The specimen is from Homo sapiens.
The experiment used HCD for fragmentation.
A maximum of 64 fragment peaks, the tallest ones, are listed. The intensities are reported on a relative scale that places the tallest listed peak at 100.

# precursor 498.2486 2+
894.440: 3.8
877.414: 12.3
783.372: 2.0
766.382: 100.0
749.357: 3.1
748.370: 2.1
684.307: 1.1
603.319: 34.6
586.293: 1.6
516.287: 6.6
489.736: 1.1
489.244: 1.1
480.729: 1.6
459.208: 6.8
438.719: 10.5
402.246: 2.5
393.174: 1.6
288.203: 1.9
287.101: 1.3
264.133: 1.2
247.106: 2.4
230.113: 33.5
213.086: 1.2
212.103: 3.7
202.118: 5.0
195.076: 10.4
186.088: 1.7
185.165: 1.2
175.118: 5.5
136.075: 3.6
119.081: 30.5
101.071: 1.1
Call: TQYSNNIR
Probability correct: 0.99
Runners-up: none in contention
Mods: none | Molecular formula: C41H66N14O15 | Theoretical neutral mass: 994.4832 Da | Matched intensity: 80% | Bonds covered: 7 of 7 | From protein: Ubiquitin-like modifier-activating enzyme 1 (UBA1, P22314) | Species: Homo sapiens | Observed mass: 994.483 Da
Matched peaks: 101.071 -> Q immonium | 136.075 -> Y immonium | 175.118 -> y1 | 202.118 -> a2 | 212.103 -> b2-H2O | 213.086 -> b2-NH3 | 230.113 -> b2 | 288.203 -> y2 | 393.174 -> b3 | 402.246 -> y3 | 438.719 -> y7-H2O²⁺ | 489.244 -> prec-H2O²⁺ | 489.736 -> prec-NH3²⁺ | 516.287 -> y4 | 586.293 -> y5-NH3 | 603.319 -> y5 | 748.370 -> y6-H2O | 749.357 -> y6-NH3 | 766.382 -> y6 | 877.414 -> y7-NH3 | 894.440 -> y7